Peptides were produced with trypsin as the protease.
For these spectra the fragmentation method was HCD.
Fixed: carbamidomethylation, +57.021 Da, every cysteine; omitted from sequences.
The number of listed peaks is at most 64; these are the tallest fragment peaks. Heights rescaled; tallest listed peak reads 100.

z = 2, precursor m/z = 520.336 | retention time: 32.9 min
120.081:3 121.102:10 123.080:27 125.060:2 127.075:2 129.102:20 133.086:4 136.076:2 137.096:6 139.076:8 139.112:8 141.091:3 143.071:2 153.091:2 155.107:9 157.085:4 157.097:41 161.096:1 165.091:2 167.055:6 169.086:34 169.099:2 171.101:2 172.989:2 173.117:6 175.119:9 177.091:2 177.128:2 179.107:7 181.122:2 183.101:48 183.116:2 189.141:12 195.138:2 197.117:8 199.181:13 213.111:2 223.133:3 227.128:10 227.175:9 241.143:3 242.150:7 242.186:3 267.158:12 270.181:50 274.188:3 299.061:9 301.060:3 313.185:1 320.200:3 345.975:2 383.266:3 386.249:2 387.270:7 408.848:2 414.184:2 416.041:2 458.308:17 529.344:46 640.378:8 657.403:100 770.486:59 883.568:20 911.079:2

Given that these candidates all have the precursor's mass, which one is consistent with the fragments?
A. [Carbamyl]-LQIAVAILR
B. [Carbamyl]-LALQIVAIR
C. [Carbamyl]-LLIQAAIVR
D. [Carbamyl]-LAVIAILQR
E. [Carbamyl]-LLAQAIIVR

Option C, [Carbamyl]-LLIQAAIVR.

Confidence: 0.99
Labelled peaks: [(657.403, "y6"), (770.486, "y7"), (270.181, "b2"), (529.344, "y5"), (157.097, "b1"), (883.568, "y8"), (129.102, "a1"), (458.308, "y4"), (199.181, "int LI-28"), (227.175, "int LI"), (175.119, "y1"), (640.378, "y6-17"), (242.150, "int IQ"), (387.270, "y3"), (274.188, "y2"), (242.186, "a2"), (383.266, "b3"), (313.185, "int IQA")]